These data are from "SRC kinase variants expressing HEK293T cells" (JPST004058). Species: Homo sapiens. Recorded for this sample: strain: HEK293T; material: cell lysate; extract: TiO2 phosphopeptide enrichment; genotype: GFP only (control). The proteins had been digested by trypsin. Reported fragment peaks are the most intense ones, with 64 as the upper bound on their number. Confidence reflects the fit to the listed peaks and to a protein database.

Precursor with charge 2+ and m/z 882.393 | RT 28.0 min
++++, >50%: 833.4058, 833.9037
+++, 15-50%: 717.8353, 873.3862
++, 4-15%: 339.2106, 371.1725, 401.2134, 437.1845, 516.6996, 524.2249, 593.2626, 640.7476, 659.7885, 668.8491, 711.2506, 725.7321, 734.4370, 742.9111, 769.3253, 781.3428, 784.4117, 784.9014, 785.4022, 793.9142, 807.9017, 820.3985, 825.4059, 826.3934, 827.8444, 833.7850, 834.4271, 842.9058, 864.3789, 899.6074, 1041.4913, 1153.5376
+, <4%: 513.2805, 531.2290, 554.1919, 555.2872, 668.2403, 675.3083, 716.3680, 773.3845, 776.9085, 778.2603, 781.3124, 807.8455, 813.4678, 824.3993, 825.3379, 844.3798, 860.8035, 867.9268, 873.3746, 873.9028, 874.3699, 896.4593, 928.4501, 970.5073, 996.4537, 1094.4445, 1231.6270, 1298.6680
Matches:
* RLS[Phospho]SSSATLLNS[Phospho]PDR (confidence 70%)
* RLSS[Phospho]SSATLLNS[Phospho]PDR (confidence 15%)
* RLSSS[Phospho]SATLLNS[Phospho]PDR (confidence 10%)
The fragments leave the site open.
Source protein: Ensconsin (MAP7, Q14244)
Position in protein: 198-212
Assignments (first sequence): 339.2106 -> b3-H3PO4, 437.1845 -> b3, 513.2805 -> b5-H3PO4, 524.2249 -> b4, 554.1919 -> y4, 668.2403 -> y5, 769.3253 -> b7, 781.3124 -> y6, 833.4058 -> precursor-H3PO4^2, 833.9037 -> precursor-H3PO4^2+i, 873.3862 -> precursor-H2O^2, 1153.5376 -> y10